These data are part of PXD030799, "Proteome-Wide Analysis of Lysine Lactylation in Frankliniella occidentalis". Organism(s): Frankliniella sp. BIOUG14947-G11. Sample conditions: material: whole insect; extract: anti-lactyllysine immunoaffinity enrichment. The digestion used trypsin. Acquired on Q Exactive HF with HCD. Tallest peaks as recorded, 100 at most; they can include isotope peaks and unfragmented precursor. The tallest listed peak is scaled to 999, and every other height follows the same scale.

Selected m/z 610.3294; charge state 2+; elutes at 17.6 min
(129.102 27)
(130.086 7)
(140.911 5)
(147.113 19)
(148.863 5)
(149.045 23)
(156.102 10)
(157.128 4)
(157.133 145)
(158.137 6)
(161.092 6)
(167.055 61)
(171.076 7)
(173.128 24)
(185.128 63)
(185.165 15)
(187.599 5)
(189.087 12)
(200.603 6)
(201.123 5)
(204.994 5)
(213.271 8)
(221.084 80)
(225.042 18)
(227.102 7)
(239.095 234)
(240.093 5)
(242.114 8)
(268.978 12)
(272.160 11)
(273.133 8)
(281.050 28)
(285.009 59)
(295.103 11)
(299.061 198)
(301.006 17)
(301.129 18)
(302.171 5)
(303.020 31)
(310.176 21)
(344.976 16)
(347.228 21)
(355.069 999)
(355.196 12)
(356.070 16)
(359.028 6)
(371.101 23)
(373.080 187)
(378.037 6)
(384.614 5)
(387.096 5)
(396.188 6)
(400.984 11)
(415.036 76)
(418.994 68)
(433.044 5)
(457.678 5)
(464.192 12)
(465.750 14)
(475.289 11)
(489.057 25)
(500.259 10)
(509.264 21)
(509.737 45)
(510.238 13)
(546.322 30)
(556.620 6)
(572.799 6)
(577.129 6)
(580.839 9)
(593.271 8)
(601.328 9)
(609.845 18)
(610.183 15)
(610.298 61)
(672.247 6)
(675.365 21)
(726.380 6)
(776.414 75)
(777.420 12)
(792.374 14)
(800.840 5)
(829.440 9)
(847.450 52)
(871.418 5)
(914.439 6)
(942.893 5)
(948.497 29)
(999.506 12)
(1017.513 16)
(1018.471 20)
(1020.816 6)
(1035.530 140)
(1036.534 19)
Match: AISTATEAQK[+72.0211]K
Reliability: probable
Formula: C51H90N14O20; Monoisotopic mass: 1218.6456 Da; Error: -1.1 ppm; Intensity explained: 22%; Bond coverage: 9 of 10
Ion assignments: y(1)-H2O at 129.10, y(1)-NH3 at 130.09, y(1) at 147.11, a(2) at 157.13, a(2) 13C at 158.14, b(2) at 185.13, b(3) at 272.16, internal-IST at 302.17, y(2) at 347.23, b(4)-H2O at 355.20, y(8)-H2O^2 at 465.75, y(3) at 475.29, y(9)-H2O^2 at 509.26, y(4) at 546.32, precursor-H2O^2 at 601.33, y(5) at 675.37, y(6) at 776.41, y(6) 13C at 777.42, y(7)-H2O at 829.44, y(7) at 847.45, y(8) at 948.50, y(9)-H2O at 1017.51, y(9) at 1035.53, y(9) 13C at 1036.53